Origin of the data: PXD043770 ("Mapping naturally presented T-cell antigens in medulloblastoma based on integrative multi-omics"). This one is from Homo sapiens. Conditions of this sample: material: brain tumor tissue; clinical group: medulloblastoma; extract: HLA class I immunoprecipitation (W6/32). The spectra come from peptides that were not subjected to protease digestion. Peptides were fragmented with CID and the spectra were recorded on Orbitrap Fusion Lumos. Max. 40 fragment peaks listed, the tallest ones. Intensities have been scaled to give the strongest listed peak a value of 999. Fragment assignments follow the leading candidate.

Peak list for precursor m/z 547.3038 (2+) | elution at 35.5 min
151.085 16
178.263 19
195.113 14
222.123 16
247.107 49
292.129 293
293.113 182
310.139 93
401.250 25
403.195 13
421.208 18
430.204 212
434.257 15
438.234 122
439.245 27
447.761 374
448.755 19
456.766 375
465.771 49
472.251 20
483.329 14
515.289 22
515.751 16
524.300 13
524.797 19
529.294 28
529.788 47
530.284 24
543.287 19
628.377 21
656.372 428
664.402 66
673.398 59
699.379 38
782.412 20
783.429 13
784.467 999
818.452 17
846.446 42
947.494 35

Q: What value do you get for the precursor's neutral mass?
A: It comes to 1092.593 Da, via (m/z − 1.00728) × 2.

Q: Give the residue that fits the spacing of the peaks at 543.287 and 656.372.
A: Peak-to-peak difference 113.085; matches leucine or isoleucine (L/I), residue mass 113.084.

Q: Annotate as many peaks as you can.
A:
  310.139 y(2)
  438.234 y(3)
  664.402 y(5)
  430.204 b(4)
  543.287 b(5)
  656.372 b(6)
  784.467 b(7)
  456.766 b(8)^2+
  292.129 y(2)-H2O
  293.113 y(2)-NH3
  421.208 y(3)-NH3
  447.761 b(8)-H2O^2+
  515.289 a(5)
  628.377 a(6)
  483.329 internal LIKQ

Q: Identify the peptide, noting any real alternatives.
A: SRADLIKQY (high)

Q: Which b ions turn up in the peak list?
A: b4, b5, b6, b7 and b8.

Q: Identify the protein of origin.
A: Inactive hydroxysteroid dehydrogenase-like protein 1 (HSDL1, Q3SXM5), residues 58 to 66.

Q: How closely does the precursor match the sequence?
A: Error +0.3 ppm vs. calculated m/z 547.3037.